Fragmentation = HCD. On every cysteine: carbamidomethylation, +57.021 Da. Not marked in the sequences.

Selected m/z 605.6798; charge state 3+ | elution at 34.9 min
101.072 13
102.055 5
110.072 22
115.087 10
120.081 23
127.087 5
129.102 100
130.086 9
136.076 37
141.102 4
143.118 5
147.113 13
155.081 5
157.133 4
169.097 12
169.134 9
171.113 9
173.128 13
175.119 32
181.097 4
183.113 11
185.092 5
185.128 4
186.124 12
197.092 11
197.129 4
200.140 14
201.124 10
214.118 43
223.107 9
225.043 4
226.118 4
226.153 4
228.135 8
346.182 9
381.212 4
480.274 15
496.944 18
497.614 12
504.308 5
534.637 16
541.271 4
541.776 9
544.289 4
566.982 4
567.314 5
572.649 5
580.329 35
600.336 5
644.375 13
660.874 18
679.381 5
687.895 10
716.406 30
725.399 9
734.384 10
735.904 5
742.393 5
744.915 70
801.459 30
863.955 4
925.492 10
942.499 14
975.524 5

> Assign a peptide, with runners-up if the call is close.
VNLGGSKSISISVARGGGR
Assignment confidence: very strong

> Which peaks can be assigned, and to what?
{"y16 2+": 744.92, "b2": 214.12, "y12 2+": 580.33, "y1": 175.12, "y17 2+": 801.46, "y15 2+": 716.41, "y16 3+": 496.94, "y17 3+": 534.64, "y10 2+": 480.27, "int(NL-CO)": 200.14, "y10-NH3": 942.50, "int(SI-CO)": 173.13, "y13 2+": 644.38, "a2": 186.12, "int(SI-H2O)": 183.11, "b2-NH3": 197.09, "y14 2+": 687.90, "int(SI)": 201.12, "int(LG)": 171.11, "y4": 346.18, "b8-H2O": 725.40, "int(NL)": 228.14, "y8-NH3": 742.39, "y16-H2O 2+": 735.90, "int(LG-CO)": 143.12, "y14-NH3 2+": 679.38}